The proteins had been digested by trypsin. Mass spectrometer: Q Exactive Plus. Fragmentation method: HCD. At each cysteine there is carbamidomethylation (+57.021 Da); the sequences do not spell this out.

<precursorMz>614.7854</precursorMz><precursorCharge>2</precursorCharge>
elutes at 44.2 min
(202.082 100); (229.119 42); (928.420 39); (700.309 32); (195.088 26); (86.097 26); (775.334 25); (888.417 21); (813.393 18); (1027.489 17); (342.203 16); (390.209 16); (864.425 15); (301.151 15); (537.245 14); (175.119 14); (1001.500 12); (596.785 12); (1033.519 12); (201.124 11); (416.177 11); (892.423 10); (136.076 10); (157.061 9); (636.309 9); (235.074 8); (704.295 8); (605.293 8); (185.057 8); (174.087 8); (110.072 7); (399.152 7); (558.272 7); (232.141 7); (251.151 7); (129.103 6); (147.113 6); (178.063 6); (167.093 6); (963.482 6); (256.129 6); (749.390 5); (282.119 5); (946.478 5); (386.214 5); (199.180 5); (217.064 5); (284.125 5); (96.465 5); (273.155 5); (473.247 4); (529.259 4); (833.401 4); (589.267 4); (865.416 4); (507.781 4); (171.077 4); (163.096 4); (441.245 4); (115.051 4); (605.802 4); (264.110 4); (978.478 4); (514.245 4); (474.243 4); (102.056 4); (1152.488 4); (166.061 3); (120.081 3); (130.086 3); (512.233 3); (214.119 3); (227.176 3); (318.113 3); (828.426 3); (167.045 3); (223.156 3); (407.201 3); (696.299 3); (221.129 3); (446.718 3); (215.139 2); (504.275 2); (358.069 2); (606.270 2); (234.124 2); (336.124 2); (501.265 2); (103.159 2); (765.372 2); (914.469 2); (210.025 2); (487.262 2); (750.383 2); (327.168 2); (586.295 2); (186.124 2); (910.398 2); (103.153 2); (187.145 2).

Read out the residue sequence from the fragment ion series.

The precursor appears at m/z 614.7854 with charge 2+; its neutral mass is 1227.556 Da.

The y-ion series, read from the C-terminus, with a start of 19.018 (water plus a proton):
y1 175.119: +156.101 = R
y2 232.141: +57.022 = G
y4 390.209: +158.068 = perhaps A + S, or G + T (order unknown)
y5 537.245: +147.036 = M(+15.99)
y6 700.309: +163.064 = Y
y7 813.393: +113.084 = L/I
y8 928.420: +115.027 = D
y9 1027.489: +99.069 = V
Gap between the last y ion and the whole peptide (MH+): 201.07 = perhaps N + S (order unknown)

b ladder, read from the N-terminal end, beginning with a proton (1.007):
b2 202.082: +201.075 = perhaps N + S (order unknown)
b3 301.151: +99.069 = V
b4 416.177: +115.026 = D
b5 529.259: +113.082 = L/I

These steps get as far as [gap 201.075]VDLYM[+15.9949][gap 158.068]GR, leaving the gaps open. I and L are not distinguished.

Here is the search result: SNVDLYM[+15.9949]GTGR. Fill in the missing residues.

Gap 201.075 -> SN (201.075)
Gap 158.068 -> GT (158.069)
Total: 1227.555 Da calculated, 1227.556 Da from the precursor.

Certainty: firm, 99%
Interpreted peaks:
- 202.082: b2
- 229.119: int DL
- 928.420: y8
- 700.309: y6
- 86.097: L/I immonium
- 813.393: y7
- 1027.489: y9
- 390.209: y4
- 864.425: y8-CH4SO
- 301.151: b3
- 537.245: y5
- 175.119: y1
- 201.124: int DL-CO
- 416.177: b4
- 136.076: Y immonium
- 636.309: y6-CH4SO
- 185.057: b2-NH3
- 174.087: a2
- 399.152: b4-NH3
- 232.141: y2
- 749.390: y7-CH4SO
- 284.125: b3-NH3
- 273.155: a3
- 473.247: y5-CH4SO
- 529.259: b5
- 514.245: y9(2+)
- 512.233: b5-NH3
- 214.119: int NV
- 407.201: y7(2+)
- 606.270: precursor-NH3(2+)
- 501.265: a5
- 186.124: int NV-CO